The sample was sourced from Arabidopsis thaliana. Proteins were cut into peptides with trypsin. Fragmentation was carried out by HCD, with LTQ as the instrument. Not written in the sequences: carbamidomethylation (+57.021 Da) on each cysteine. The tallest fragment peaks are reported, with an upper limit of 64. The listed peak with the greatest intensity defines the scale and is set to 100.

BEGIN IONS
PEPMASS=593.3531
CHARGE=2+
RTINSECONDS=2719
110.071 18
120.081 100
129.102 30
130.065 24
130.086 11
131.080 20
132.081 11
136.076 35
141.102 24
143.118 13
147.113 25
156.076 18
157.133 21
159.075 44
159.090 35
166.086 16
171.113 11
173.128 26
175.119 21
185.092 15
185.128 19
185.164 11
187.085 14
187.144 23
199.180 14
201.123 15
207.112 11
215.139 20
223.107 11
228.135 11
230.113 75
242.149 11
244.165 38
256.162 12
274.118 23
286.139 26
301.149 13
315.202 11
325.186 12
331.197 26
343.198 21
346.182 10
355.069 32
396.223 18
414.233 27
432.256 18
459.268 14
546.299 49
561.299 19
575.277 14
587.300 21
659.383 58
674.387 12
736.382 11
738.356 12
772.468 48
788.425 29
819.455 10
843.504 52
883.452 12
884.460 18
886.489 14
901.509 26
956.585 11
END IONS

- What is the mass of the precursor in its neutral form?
  The expression (m/z − 1.00728) × 2 evaluates to 1184.692 Da.

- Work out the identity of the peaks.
  y1 +R 175.119, y3 +NG 346.182, y4 +L 459.268, y5 +S 546.299, y6 +L 659.383, y7 +I 772.468, y8 +A 843.504, y9 +L 956.585, b2 +SA 159.075, b3 +A 230.113, b4 +L 343.198, b5 +A 414.233, b4-H2O 325.186, b5-H2O 396.223, a2 131.080, a4 315.202

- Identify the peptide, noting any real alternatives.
  SAALAILSLNGR (very high, 99%)

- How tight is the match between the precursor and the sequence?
  Calc. m/z 593.3511, error +3.3 ppm.

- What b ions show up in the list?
  b2, b3, b4 and b5.

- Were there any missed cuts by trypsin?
  None present.

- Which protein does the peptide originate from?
  Oligouridylate-binding protein 1C (UBP1C, Q9LJH8), residues 108 to 119; number of other genes with the same peptide: 1.